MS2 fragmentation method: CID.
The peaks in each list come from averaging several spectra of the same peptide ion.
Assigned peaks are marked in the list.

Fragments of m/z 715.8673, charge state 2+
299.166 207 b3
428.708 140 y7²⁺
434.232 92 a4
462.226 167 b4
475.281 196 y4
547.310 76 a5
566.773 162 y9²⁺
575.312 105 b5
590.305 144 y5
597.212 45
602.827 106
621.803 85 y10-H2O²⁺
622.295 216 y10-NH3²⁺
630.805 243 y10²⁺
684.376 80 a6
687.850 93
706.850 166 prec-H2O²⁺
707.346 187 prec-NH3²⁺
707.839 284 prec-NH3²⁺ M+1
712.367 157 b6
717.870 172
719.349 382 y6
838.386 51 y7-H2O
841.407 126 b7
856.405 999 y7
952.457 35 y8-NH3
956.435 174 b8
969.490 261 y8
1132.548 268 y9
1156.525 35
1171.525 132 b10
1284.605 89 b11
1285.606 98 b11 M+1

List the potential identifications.
GLQYLHEDSQLK (confidence 99%)

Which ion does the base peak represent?
Peak m/z 856.405 -> y7: the last 7 residues (HEDSQLK), charge 1+.